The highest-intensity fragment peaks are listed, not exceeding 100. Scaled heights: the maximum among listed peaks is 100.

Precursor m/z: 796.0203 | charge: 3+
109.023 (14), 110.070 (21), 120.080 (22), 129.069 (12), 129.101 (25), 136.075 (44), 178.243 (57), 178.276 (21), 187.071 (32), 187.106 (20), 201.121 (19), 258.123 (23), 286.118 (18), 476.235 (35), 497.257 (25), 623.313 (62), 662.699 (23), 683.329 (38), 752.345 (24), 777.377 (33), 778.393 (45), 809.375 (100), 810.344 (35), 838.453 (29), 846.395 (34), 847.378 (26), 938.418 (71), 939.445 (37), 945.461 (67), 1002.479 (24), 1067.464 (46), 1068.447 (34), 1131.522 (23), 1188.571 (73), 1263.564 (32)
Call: (ac)-AFVHWYVGEGMEEGEFTEAR, 65%
Peak annotations: 623.31 y5+, 809.38 y7+, 938.42 y8+, 1067.46 y9+, 683.33 b5+, 846.40 b6+, 945.46 b7+, 1002.48 b8+, 1131.52 b9+, 187.07 GE internal, 110.07 H immonium, 120.08 F immonium, 136.08 Y immonium

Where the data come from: Conditions of this sample: organism: Saccharomyces cerevisiae. Digestion of the proteins employed trypsin. Method used for fragmentation: HCD.